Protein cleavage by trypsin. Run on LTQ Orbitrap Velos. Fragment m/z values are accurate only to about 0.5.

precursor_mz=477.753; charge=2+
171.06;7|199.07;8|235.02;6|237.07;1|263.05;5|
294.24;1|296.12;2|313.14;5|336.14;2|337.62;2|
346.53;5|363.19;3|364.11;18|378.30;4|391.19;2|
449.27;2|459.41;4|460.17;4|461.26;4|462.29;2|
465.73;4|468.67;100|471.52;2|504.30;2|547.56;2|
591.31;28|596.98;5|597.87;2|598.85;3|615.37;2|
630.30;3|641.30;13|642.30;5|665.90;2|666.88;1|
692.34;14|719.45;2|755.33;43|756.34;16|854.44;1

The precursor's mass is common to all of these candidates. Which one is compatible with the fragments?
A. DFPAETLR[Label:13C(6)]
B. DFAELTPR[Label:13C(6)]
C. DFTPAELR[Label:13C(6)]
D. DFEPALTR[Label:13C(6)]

Answer: C
How many b and y ions match? 4 for A, 3 for B, 8 for C and 3 for D.

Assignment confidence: highly likely, 95%
Ions assigned: a2 at 235.02; b2 at 263.05; y2 at 294.24; y5²⁺ at 296.12; a3 at 336.14; b3 at 364.11; b4 at 461.26; precursor-H2O²⁺ at 468.67; a5 at 504.30; y5 at 591.31; y6 at 692.34